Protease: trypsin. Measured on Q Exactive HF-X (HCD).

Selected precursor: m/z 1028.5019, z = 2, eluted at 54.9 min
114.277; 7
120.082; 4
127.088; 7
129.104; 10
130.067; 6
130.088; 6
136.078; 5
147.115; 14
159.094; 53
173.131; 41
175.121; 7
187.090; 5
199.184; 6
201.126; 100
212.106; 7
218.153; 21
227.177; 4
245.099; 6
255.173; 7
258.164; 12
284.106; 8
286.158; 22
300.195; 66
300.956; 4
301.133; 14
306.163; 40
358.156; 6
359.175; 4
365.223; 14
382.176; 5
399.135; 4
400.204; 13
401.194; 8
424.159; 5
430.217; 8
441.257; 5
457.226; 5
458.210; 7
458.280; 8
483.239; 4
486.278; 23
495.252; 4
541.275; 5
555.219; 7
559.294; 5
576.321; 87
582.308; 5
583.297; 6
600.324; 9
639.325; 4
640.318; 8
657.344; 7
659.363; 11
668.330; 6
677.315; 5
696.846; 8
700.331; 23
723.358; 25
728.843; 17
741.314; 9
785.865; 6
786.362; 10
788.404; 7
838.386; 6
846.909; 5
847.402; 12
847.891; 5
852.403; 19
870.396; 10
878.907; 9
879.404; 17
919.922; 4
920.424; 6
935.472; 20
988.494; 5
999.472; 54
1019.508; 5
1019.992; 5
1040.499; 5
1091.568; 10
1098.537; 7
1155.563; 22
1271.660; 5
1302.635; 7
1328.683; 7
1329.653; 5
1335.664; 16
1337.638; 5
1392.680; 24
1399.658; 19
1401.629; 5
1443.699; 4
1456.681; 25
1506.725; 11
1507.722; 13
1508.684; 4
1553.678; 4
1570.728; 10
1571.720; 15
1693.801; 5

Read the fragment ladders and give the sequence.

The precursor sits at m/z 1028.5019 with charge 2+, so the neutral mass is 2054.989 Da.

We read the y series from the C-terminus, starting from water plus a proton (19.018):
y1 147.115: +128.097 = K
y2 218.153: +71.038 = A
y3 365.223: +147.070 = F
y5 576.321: +211.098 = possibly N + P (order not shown)
y6 723.358: +147.037 = M(+15.99)
y7 852.403: +129.045 = E
y8 999.472: +147.069 = F
y9 1098.537: +99.065 = V
y10 1155.563: +57.026 = G
y12 1399.658: +244.095 = possibly M(+15.99) + P (order not shown)
y13 1456.681: +57.023 = G
y14 1570.728: +114.047 = N
Difference between MH+ and the last y ion: 485.27 = an unread stretch

b ladder, starting at 1.007 for a proton, read from the N-terminus:
b2 201.126: +200.119 = possibly L/I + S, or T + V (order not shown)
b3 300.195: +99.069 = V
b4 486.278: +186.083 = W
b5 600.324: +114.046 = N
b6 657.344: +57.020 = G

That gives <200.119>VWNG<244.095>GVFEM(ox)<211.098>FAK; these steps do not settle the rest.

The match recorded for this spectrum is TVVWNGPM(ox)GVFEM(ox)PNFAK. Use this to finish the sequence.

200.119 = TV (calculated 200.116)
244.095 = PM(ox) (calculated 244.088)
211.098 = PN (calculated 211.096)
Calculated mass 2054.959 Da; observed 2054.989 Da.

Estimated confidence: high
Labelled peaks: 120.082 = imm(F); 129.104 = y1-H2O+; 130.088 = y1-NH3+; 147.115 = y1+; 159.094 = imm(W); 173.131 = a2+; 201.126 = b2+; 212.106 = internal PN; 218.153 = y2+; 245.099 = internal PM(ox); 258.164 = internal VW-CO; 286.158 = internal VW; 300.195 = b3+; 301.133 = internal WN; 358.156 = internal WNG; 359.175 = internal PNF; 365.223 = y3+; 400.204 = internal VWN; 424.159 = internal FEM(ox); 430.217 = internal PNFA; 457.226 = internal VWNG; 458.280 = a4+; 486.278 = b4+; 559.294 = y5-NH3+; 576.321 = y5+; 582.308 = b5-H2O+; 583.297 = b5-NH3+; 600.324 = b5+; 640.318 = b6-NH3+; 657.344 = b6+; 659.363 = y6-CH4SO+; 668.330 = y12-CH4SO++; 696.846 = y13-CH4SO++; 700.331 = y12++; 723.358 = y6+; 728.843 = y13++; 785.865 = y14++; 786.362 = y14++ isotope; 788.404 = y7-CH4SO+; 846.909 = y15-CH4SO++; 852.403 = y7+; 870.396 = y15-NH3++; 878.907 = y15++; 879.404 = y15++ isotope; 919.922 = y16-NH3++; 920.424 = y16-NH3++ isotope; 935.472 = y8-CH4SO+; 999.472 = y8+; 1019.992 = parent-NH3++; 1040.499 = b10-NH3+; 1091.568 = y10-CH4SO+; 1098.537 = y9+; 1155.563 = y10+; 1335.664 = y12-CH4SO+; 1392.680 = y13-CH4SO+; 1399.658 = y12+; 1456.681 = y13+; 1506.725 = y14-CH4SO+; 1507.722 = y14-CH4SO+ isotope; 1570.728 = y14+; 1571.720 = y14+ isotope